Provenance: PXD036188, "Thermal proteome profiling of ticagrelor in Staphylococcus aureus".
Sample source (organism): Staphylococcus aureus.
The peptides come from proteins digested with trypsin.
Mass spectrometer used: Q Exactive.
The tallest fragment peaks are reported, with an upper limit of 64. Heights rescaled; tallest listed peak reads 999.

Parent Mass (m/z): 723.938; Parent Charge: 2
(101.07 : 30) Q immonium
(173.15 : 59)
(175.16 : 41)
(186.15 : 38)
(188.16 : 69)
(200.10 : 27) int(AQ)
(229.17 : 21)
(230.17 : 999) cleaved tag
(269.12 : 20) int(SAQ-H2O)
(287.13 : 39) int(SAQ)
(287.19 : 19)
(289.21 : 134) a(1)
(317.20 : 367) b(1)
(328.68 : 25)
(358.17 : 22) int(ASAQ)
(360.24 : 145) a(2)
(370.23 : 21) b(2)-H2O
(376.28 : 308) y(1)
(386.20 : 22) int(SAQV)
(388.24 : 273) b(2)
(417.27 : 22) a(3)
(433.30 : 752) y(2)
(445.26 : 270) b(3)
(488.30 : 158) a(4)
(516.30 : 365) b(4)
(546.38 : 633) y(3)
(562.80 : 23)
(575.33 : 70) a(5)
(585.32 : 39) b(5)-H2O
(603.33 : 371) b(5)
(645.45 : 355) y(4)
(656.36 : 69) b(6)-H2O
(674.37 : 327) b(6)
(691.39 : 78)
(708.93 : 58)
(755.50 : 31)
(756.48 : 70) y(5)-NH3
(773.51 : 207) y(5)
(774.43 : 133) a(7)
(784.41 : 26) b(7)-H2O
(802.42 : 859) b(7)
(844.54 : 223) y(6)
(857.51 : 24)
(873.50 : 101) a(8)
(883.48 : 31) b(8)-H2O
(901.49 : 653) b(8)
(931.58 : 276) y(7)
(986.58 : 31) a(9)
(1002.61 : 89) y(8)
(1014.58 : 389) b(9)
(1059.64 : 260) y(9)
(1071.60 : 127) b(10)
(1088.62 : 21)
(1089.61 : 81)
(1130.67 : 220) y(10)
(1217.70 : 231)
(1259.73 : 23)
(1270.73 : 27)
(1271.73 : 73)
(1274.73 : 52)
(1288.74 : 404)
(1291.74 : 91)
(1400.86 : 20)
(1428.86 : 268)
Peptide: [+229.1629]-SAGASAQVLGK[+229.1629] (high)
Formula: C57[13C]8H113N15[15N]2O19; Share of listed intensity explained: 84%; Species: Staphylococcus aureus; Measured neutral mass: 1445.861 Da; Order taken from the database: none